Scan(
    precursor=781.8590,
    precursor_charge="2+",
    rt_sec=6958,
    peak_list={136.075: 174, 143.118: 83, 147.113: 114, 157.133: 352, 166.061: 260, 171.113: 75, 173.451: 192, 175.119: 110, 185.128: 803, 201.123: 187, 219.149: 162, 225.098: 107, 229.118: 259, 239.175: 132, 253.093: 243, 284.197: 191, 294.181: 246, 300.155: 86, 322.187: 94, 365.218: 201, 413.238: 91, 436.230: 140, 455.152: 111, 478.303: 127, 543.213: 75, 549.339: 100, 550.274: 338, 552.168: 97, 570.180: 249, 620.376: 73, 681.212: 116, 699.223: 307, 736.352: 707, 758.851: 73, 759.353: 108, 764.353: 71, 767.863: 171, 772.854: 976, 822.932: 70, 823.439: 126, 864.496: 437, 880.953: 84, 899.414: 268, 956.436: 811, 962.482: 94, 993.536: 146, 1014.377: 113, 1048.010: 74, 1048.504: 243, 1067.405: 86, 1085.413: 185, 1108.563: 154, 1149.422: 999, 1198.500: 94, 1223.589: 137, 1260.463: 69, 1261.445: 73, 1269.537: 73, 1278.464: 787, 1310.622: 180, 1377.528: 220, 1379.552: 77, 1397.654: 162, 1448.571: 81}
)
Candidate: (+27.99)-HSSDDEPFAALAFK
P(correct): 0.80
Not ruled out: n/a
Marked peaks: 147.113 is y1; 166.061 is b1; 225.098 is a2; 253.093 is b2; 294.181 is y2; 365.218 is y3; 455.152 is b4; 478.303 is y4; 543.213 is b10^2; 549.339 is y5; 552.168 is b5-H2O; 570.180 is b5; 620.376 is y6; 681.212 is b6-H2O; 699.223 is b6; 772.854 is prec-H2O^2; 864.496 is y8; 993.536 is y9; 1014.377 is b9; 1067.405 is b10-H2O; 1085.413 is b10; 1108.563 is y10; 1198.500 is b11; 1223.589 is y11; 1269.537 is b12; 1310.622 is y12; 1397.654 is y13

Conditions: Sample details: material: cell lysate; treatment: vehicle (DMSO); time: 4 h. Proteolytic enzyme: trypsin. Spectrometer: Orbitrap Fusion.